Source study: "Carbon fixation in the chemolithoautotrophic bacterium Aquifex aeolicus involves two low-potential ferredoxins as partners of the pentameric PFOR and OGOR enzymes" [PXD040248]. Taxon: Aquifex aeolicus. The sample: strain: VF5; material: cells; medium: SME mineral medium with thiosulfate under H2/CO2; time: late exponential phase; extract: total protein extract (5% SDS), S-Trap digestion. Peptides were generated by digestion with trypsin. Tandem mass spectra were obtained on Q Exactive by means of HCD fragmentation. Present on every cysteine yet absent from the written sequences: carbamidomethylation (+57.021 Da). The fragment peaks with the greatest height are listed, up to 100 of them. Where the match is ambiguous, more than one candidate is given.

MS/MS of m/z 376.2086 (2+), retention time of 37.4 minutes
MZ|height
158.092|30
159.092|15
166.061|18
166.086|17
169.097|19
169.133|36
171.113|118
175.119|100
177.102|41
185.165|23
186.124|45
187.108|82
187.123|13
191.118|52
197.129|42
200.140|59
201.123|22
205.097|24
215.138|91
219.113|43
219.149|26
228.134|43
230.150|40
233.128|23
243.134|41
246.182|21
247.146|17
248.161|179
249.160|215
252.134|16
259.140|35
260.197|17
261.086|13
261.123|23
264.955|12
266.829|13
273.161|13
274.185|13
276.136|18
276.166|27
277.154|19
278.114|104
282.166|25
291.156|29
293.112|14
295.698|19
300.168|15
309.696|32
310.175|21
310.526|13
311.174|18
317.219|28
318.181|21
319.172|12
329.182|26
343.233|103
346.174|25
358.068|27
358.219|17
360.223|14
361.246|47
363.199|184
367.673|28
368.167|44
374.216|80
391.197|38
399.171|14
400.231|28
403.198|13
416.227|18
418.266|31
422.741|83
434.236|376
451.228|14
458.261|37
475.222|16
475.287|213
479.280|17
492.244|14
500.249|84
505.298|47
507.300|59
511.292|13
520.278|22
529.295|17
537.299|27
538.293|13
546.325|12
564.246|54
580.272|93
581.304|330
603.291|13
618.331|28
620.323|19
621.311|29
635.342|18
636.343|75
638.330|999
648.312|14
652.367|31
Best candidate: LGFASTR
Certainty: 99%
Elemental formula: C33H54N10O10
Bonds covered: 6 of 6
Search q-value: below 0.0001
Organism: Aquifex aeolicus
Residues whose order the peaks leave open: none
Fragment matches:
mz,ion
158.092,y1-17
171.113,b2
175.119,y1
177.102,internal GF-28
191.118,internal FA-28
205.097,internal GF
219.113,internal FA
259.140,y2-17
276.136,internal GFA
276.166,y2
291.156,y5^2+
300.168,b3-18
318.181,b3
346.174,y3-17
363.199,y3
416.227,y4-18
434.236,y4
581.304,y5
638.330,y6
Likely interfering peptide: VFSGTLK, charge 2, m/z 376.22; its peaks: b2 247.146, y2 260.197, y3 361.246, b4 391.197, y4 418.266, b5 492.244, y5 505.298, y6 652.367